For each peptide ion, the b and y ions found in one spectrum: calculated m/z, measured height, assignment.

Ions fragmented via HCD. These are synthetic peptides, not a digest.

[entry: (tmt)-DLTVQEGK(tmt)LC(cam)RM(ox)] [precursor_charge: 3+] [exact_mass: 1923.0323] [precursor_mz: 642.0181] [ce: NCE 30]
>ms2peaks
345.197  1000 <b1>
458.281  333 <b2>
505.278  667 <y6^2>
559.329  667 <b3>
658.397  667 <b4>
665.393  667 <b8^2>
721.935  333 <b9^2>

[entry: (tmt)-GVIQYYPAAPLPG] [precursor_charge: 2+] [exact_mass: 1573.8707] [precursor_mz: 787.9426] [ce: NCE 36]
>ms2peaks
173.092  1000 <y2>
286.176  20 <y3>
287.192  20 <b1>
383.229  30 <y4>
386.260  110 <b2>
454.266  10 <y5>
499.344  140 <b3>
627.403  410 <b4>
790.466  580 <b5>
953.529  510 <b6>
1050.582  20 <b7>
1121.619  100 <b8>
1192.656  130 <b9>
1402.793  20 <b11>

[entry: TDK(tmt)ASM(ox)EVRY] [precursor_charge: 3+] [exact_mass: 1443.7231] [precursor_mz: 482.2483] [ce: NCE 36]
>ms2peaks
182.081  96 <y1>
217.082  759 <b2>
287.674  554 <b3^2>
338.182  241 <y2>
437.251  843 <y3>
566.293  879 <y4>
574.340  1000 <b3>
614.831  217 <y8^2>
645.377  289 <b4>
672.345  84 <y9^2>
713.329  482 <y5>
732.409  96 <b5>
800.361  385 <y6>
871.398  145 <y7>

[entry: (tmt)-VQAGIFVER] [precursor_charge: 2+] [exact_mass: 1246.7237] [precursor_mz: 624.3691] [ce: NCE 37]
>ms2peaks
175.119  1000 <y1>
304.162  80 <y2>
329.239  471 <b1>
403.230  69 <y3>
457.297  356 <b2>
528.334  184 <b3>
550.298  103 <y4>
585.356  782 <b4>
663.382  34 <y5>
698.440  942 <b5>
720.404  184 <y6>
791.441  253 <y7>
845.508  598 <b6>
919.500  494 <y8>
944.577  161 <b7>
1073.619  207 <b8>

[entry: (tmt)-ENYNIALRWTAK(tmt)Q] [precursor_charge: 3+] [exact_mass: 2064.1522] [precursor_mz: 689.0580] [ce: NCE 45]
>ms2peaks
147.076  70 <y1>
359.213  450 <b1>
473.256  590 <b2>
504.334  230 <y2>
575.371  250 <y3>
602.338  60 <b8^2>
636.319  440 <b3>
658.406  30 <y9^2>
676.419  240 <y4>
750.362  1000 <b4>
781.420  30 <b11^2>
796.959  20 <y11^2>
853.981  30 <y12^2>
862.498  170 <y5>
863.446  300 <b5>
934.483  220 <b6>
1047.567  100 <b7>
1203.668  20 <b8>

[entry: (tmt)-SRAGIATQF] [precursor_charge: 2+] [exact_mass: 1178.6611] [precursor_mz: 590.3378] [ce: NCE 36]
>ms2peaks
166.086  290 <y1>
294.145  100 <y2>
301.185  80 <b4^2>
357.727  130 <b5^2>
393.245  200 <b6^2>
395.193  40 <y3>
443.769  370 <b7^2>
473.303  70 <b2>
507.798  1000 <b8^2>
544.340  30 <b3>
601.362  70 <b4>
714.446  190 <b5>
785.483  330 <b6>
886.531  390 <b7>
1014.589  100 <b8>

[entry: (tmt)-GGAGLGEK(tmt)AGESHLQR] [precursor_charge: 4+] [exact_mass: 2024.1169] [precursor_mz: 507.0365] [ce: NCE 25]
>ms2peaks
320.680  1000 <y5^2>
416.262  500 <y3>
472.272  1000 <b4>
564.843  500 <b8^2>
693.393  1000 <b11^2>
720.891  1000 <y11^2>